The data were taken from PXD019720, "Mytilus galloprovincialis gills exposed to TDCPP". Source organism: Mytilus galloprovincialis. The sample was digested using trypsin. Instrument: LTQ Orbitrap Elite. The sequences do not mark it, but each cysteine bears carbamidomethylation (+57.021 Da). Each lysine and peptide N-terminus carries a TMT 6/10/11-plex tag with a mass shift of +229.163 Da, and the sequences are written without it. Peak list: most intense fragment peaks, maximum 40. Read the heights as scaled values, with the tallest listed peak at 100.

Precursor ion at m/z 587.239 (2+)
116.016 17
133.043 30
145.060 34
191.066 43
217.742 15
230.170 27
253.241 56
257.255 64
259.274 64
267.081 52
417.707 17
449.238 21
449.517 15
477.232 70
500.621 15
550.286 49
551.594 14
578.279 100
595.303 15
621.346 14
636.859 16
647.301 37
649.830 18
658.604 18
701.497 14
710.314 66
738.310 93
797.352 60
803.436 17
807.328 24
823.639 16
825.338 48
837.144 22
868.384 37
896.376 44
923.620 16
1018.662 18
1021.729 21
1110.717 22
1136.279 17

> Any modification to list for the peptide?
No reportable modification.

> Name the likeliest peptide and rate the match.
SCTCSASGD (confidence 0.99)

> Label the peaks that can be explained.
m/z 133.043: C(cam) immonium
m/z 191.066: y2
m/z 230.170: tag ion
m/z 449.238: a2
m/z 477.232: b2
m/z 550.286: a3
m/z 578.279: b3
m/z 710.314: a4
m/z 738.310: b4
m/z 797.352: a5
m/z 807.328: b5-H2O
m/z 825.338: b5
m/z 868.384: a6
m/z 896.376: b6

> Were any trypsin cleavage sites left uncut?
Missed sites: 0.

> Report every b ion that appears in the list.
b2, b3, b4, b5 and b6.